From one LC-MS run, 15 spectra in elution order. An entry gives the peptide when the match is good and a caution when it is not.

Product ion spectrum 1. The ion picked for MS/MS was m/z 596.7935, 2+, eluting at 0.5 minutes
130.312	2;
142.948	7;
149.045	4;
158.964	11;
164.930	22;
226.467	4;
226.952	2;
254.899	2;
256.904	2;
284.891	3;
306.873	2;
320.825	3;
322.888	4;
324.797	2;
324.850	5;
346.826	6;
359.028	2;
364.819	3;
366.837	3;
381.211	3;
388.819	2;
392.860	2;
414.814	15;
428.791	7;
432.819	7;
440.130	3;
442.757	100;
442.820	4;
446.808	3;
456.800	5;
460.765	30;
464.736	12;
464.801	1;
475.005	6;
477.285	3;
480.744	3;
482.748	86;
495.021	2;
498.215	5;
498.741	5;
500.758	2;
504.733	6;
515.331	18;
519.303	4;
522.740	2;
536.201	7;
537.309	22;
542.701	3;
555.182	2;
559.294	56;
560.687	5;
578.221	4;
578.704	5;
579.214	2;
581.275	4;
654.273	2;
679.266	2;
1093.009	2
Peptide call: unidentified

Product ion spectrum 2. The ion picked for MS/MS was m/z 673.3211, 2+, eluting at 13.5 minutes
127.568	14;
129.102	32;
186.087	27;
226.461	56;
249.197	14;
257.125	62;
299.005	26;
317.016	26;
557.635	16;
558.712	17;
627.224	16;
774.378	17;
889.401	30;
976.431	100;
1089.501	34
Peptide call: AGGAISDNATDTPR
Probability: 90%
Other contenders: n/a
Fragment annotation: 774.378 [y7] | 889.401 [y8 +D] | 976.431 [y9 +S] | 1089.501 [y10 +I] | 186.087 [b3 +AGG] | 257.125 [b4 +A]

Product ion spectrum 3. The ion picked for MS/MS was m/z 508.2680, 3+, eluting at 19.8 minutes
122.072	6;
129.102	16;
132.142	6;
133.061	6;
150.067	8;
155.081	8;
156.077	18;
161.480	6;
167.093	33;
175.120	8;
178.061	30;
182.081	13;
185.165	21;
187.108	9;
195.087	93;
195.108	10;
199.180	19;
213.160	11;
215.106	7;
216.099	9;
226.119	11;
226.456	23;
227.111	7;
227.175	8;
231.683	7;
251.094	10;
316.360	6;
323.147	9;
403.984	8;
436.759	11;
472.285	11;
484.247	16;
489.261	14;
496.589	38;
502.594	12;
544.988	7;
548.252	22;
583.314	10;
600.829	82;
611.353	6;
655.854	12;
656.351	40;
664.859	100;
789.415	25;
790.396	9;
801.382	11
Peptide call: GHQGAAEMLRPISR
Probability: 90%
Other contenders: n/a
Fragment annotation: 175.120 [y1 +R] | 472.285 [y4 +PIS] | 436.759 [y7^2 +MLR] | 600.829 [y11^2] | 664.859 [y12^2 +Q] | 489.261 [y13^3 +H] | 195.087 [b2 +GH] | 323.147 [b3 +Q] | 655.854 [y12-H2O^2] | 656.351 [y12-NH3^2] | 167.093 [a2] | 502.594 [prec-NH3^3]

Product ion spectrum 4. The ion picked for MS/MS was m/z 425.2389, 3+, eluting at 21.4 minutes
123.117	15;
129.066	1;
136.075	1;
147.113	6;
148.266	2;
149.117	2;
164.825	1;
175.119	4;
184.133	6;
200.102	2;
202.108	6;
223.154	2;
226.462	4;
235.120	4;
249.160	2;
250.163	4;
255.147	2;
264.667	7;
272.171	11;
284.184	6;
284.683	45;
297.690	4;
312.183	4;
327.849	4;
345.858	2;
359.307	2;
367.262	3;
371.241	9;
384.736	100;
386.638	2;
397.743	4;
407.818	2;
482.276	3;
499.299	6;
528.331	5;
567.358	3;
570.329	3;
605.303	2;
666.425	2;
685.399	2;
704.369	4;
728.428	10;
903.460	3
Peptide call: VPHIAGEAQVPR
Probability: 90%
Other contenders: n/a
Fragment annotation: 175.119 [y1 +R] | 272.171 [y2 +P] | 371.241 [y3 +V] | 499.299 [y4 +Q] | 570.329 [y5 +A] | 704.369 [b7] | 903.460 [b9 +AQ] | 255.147 [y2-NH3] | 482.276 [y4-NH3]

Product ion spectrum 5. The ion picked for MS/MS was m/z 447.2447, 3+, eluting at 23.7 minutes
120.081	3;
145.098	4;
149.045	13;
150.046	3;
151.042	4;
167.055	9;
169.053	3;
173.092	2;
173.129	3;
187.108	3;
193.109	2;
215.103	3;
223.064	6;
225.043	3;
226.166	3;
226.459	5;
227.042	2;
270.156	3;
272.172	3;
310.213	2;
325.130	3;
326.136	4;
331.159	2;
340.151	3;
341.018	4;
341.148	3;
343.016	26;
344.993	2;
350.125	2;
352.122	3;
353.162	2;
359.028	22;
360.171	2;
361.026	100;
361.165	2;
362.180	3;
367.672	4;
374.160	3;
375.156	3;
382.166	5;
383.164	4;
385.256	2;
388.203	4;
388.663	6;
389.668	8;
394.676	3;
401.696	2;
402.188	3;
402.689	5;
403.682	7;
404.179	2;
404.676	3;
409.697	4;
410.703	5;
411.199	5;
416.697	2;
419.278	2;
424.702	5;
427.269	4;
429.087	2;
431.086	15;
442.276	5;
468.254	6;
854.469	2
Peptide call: ATVDVAGHTVIEK
Probability: 60%
Other contenders: n/a
Fragment annotation: 854.469 [y8] | 173.092 [b2 +AT] | 468.254 [b5-H2O] | 145.098 [a2]

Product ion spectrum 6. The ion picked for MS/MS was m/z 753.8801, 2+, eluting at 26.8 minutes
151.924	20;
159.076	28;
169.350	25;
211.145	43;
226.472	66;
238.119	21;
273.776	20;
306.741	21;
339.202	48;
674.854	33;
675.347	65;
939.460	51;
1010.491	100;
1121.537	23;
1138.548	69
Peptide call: ASPLQATYGQTVDR
Probability: 90%
Other contenders: n/a
Fragment annotation: 675.347 [y6] | 939.460 [y8 +TY] | 1010.491 [y9 +A] | 1138.548 [y10 +Q] | 674.854 [y12^2 +PL] | 159.076 [b2 +AS] | 1121.537 [y10-NH3] | 238.119 [b3-H2O] | 211.145 [internal PL] | 339.202 [internal PLQ]

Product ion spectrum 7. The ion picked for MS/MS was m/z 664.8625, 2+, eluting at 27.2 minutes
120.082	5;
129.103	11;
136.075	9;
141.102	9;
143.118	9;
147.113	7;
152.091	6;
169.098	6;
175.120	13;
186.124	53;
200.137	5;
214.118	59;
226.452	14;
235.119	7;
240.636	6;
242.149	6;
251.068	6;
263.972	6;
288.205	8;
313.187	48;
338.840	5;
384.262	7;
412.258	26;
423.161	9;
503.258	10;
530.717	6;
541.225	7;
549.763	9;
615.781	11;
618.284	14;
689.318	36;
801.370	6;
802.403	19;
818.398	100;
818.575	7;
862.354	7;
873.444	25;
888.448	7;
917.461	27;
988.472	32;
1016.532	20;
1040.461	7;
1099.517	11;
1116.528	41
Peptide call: VNVVVPGTTATDR
Probability: 90%
Other contenders: n/a
Fragment annotation: 175.120 [y1 +R] | 818.398 [y8] | 917.461 [y9 +V] | 1016.532 [y10 +V] | 214.118 [b2 +VN] | 313.187 [b3 +V] | 412.258 [b4 +V] | 801.370 [y8-NH3] | 186.124 [a2] | 384.262 [a4]
Probable co-eluting peptide: NVQDAIADAEQR (2+, m/z 665.32): 503.258 [y4] | 618.284 [y5] | 689.318 [y6] | 802.403 [y7] | 873.444 [y8] | 988.472 [y9] | 1116.528 [y10]

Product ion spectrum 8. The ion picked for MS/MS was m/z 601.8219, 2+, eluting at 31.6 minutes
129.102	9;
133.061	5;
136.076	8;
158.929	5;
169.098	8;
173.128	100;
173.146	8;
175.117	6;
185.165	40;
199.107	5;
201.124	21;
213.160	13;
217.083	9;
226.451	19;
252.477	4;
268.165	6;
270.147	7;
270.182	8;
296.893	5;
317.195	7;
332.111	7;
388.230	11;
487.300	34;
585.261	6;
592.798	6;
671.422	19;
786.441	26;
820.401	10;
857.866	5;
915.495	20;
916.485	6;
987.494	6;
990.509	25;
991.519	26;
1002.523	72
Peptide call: SISEDAIVAAAR
Probability: 99%
Other contenders: n/a
Fragment annotation: 175.117 [y1 +R] | 317.195 [y3 +AA] | 388.230 [y4 +A] | 487.300 [y5 +V] | 671.422 [y7 +AI] | 786.441 [y8 +D] | 915.495 [y9 +E] | 1002.523 [y10 +S] | 201.124 [b2 +SI] | 270.147 [b3-H2O] | 585.261 [b6-H2O] | 173.128 [a2] | 185.165 [internal IV-CO] | 213.160 [internal IV] | 217.083 [internal SE] | 332.111 [internal SED]

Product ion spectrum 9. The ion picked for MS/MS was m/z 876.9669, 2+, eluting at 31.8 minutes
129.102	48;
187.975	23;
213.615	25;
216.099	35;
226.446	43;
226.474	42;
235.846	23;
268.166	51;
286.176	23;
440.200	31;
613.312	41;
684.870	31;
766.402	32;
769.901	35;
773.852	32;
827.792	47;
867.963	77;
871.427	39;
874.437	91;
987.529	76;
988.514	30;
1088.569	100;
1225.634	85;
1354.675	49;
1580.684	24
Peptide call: LTAIEHTLGSAQDQLR
Probability: 90%
Other contenders: n/a
Fragment annotation: 874.437 [y8] | 987.529 [y9 +L] | 1088.569 [y10 +T] | 1225.634 [y11 +H] | 613.312 [y11^2] | 1354.675 [y12 +E] | 769.901 [y14^2 +AI] | 286.176 [b3 +LTA] | 766.402 [b7] | 268.166 [b3-H2O] | 867.963 [prec-H2O^2] | 216.099 [internal GSA]

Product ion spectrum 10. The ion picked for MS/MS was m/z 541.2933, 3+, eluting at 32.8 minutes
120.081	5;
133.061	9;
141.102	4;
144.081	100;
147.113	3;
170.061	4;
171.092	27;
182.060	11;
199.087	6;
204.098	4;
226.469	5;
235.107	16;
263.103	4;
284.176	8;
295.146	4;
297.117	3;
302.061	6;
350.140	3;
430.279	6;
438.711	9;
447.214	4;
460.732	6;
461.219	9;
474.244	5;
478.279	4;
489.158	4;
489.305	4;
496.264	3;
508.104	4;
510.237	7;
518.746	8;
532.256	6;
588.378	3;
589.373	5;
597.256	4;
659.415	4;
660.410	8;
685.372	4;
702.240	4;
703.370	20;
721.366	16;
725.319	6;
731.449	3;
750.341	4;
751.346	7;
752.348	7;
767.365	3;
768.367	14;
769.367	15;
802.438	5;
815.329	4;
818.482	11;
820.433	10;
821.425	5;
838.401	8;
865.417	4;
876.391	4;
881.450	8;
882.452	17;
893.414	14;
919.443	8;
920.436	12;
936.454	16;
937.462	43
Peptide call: HVQLAGDVVGTDALAR
Probability: 90%
Other contenders: n/a
Fragment annotation: 430.279 [y4] | 703.370 [y7 +GTD] | 802.438 [y8 +V] | 478.279 [b4] | 721.366 [b7 +AGD] | 820.433 [b8 +V]

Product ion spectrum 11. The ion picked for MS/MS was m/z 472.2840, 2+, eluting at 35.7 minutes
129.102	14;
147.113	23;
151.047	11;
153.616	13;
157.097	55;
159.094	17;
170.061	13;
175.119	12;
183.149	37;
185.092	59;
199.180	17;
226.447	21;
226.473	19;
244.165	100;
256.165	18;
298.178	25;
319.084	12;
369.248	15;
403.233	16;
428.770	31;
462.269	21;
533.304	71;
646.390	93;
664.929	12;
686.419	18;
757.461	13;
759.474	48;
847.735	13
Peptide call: SPIIAAFPK
Probability: 99%
Other contenders: n/a
Fragment annotation: 147.113 [y1 +K] | 244.165 [y2 +P] | 462.269 [y4 +AF] | 533.304 [y5 +A] | 646.390 [y6 +I] | 759.474 [y7 +I] | 428.770 [y8^2 +P] | 185.092 [b2 +SP] | 298.178 [b3 +I] | 129.102 [y1-H2O] | 157.097 [a2] | 256.165 [internal IAA] | 369.248 [internal IIAA] | 403.233 [internal IAAF]

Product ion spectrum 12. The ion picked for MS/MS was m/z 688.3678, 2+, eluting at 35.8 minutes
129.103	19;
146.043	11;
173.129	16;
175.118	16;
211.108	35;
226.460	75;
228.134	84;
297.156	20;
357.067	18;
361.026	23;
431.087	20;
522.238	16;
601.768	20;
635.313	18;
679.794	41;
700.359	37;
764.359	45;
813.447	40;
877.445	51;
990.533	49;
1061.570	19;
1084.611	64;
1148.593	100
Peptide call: VQSALLEIM[Oxidation]AER
Probability: 99%
Other contenders: n/a
Fragment annotation: 175.118 [y1 +R] | 522.238 [y4 +M[Oxidation]AE] | 635.313 [y5 +I] | 764.359 [y6 +E] | 877.445 [y7 +L] | 990.533 [y8 +L] | 1061.570 [y9 +A] | 1148.593 [y10 +S] | 228.134 [b2 +VQ] | 700.359 [y6-CH4SO] | 813.447 [y7-CH4SO] | 211.108 [b2-NH3] | 297.156 [b3-H2O]

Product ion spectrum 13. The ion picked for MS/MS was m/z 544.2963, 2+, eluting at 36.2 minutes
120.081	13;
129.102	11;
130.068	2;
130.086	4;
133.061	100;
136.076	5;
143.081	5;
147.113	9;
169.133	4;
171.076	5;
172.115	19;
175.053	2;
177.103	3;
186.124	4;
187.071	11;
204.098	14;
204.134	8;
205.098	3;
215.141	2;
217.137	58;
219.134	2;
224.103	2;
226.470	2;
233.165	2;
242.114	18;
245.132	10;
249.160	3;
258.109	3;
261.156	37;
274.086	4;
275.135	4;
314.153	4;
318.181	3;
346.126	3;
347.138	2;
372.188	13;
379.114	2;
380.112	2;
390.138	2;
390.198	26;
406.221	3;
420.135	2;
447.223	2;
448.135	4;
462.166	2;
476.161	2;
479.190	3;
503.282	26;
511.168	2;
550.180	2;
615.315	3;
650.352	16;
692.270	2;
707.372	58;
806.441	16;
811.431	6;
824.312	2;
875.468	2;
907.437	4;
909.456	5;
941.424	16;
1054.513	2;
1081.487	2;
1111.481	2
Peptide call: K[Acetyl]GRKEEGGGK
Probability: 60%
Other contenders: KGRK[Acetyl]EEGGGK (20%)
The fragments leave the site open.
Fragment annotation for the leading candidate: 147.113 [y1 +K] | 204.134 [y2 +G] | 261.156 [y3 +G] | 318.181 [y4 +G] | 447.223 [y5 +E] | 129.102 [y1-H2O] | 130.086 [y1-NH3] | 186.124 [y2-H2O]

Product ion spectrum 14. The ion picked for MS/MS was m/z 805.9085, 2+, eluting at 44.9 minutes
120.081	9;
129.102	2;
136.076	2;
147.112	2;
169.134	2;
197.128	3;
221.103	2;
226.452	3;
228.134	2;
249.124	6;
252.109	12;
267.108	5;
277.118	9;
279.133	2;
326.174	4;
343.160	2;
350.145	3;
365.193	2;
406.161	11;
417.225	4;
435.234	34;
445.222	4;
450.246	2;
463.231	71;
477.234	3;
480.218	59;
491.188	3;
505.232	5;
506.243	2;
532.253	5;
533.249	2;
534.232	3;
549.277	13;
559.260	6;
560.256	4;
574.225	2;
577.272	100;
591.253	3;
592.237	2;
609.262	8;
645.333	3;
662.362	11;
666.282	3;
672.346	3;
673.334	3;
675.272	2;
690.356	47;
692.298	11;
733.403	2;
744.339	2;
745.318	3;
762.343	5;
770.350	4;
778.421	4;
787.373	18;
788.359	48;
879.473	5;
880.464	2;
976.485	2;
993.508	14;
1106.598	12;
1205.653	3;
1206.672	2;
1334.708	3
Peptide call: FEEVINTNLTGAFR
Probability: 90%
Other contenders: n/a
Fragment annotation: 450.246 [y4] | 778.421 [y7 +NLT] | 879.473 [y8 +T] | 993.508 [y9 +N] | 1106.598 [y10 +I] | 1205.653 [y11 +V] | 1334.708 [y12 +E] | 277.118 [b2 +FE] | 406.161 [b3 +E] | 505.232 [b4 +V] | 976.485 [y9-NH3] | 249.124 [a2] | 477.234 [a4] | 120.081 [immonium F]

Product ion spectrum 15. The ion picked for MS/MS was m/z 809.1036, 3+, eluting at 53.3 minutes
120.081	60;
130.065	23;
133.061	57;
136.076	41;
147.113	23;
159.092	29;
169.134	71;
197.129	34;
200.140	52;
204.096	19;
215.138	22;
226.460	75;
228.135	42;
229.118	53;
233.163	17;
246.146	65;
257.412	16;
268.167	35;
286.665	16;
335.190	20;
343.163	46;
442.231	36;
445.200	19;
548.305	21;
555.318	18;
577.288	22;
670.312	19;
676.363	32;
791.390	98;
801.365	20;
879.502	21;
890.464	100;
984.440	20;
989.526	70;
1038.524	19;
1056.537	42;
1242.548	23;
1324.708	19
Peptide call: LDSEPGASVSLPVALVVDGANVTSK
Probability: 90%
Other contenders: n/a
Fragment annotation: 147.113 [y1 +K] | 335.190 [y3 +TS] | 548.305 [y5 +NV] | 676.363 [y7 +GA] | 791.390 [y8 +D] | 890.464 [y9 +V] | 989.526 [y10 +V] | 229.118 [b2 +LD] | 445.200 [b4 +SE] | 670.312 [b7 +PGA] | 1056.537 [b11] | 159.092 [y3-H2O^2] | 1038.524 [b11-H2O] | 268.167 [internal PVA] | 343.163 [internal VDGA]

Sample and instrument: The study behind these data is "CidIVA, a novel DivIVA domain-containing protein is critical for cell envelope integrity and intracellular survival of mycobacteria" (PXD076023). The study examines the function of DivIVA-domain proteins of Mycobacterium smegmatis, here the interaction partners of Msm5083 in lipid biogenesis. Anti-FLAG immunoprecipitates from a strain expressing 3XFLAG-tagged Msm5083 and from a control strain carrying the empty 3XFLAG vector, both grown 12 h, were compared in four biological replicates each. FLAG immunoprecipitation from cell lysates; reduction with TCEP, alkylation with iodoacetamide, trypsin digestion 16 h at 37 °C, C18 cleanup; LC-MS/MS on Orbitrap, Proteome Discoverer results. Sample details: organism: Mycobacterium smegmatis; material: cell lysate immunoprecipitate; treatment: anti-FLAG pull-down; time: 12 h growth. The digesting enzyme was trypsin. Which instrument and fragmentation? orbitrap and HCD.